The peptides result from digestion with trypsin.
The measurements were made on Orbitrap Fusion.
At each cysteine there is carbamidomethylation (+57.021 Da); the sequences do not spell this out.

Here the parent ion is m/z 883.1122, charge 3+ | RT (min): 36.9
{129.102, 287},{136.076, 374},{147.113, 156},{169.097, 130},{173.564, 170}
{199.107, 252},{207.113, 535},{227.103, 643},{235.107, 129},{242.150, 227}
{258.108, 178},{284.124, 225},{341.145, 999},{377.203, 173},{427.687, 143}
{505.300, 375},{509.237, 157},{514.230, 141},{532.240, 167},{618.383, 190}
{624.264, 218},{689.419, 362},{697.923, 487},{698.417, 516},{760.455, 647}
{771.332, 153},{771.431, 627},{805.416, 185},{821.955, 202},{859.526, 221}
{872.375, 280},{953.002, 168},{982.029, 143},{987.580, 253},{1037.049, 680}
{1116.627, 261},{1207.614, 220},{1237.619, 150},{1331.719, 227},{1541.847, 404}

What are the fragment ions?
129.102 → y_1-H2O
136.076 → imm Y
147.113 → y_1
169.097 → PA internal
199.107 → TP internal
207.113 → a_2
227.103 → PE internal
235.107 → b_2
242.150 → VAA internal
258.108 → QE internal
284.124 → PAD internal
341.145 → PEN internal
377.203 → y_3
505.300 → y_4
509.237 → PENPA internal
532.240 → PADFT internal
618.383 → y_5
624.264 → PENPAD internal
689.419 → y_6
760.455 → y_7
771.431 → y_14++
821.955 → y_15++
859.526 → y_8
953.002 → y_17++
987.580 → y_9
1037.049 → y_19++
1116.627 → y_10
1331.719 → y_12
1541.847 → y_14

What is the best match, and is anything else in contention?
AYPENPADFTPLSQEQVAAIKTEK (99%)

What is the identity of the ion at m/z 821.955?
m/z 821.955 represents y_15++, namely the last 15 residues (TPLSQEQVAAIKTEK), charge 2+.

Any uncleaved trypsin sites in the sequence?
1 (after K21).

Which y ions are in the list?
y1, y3, y4, y5, y6, y7, y8, y9, y10, y12, y14, y15, y17 and y19.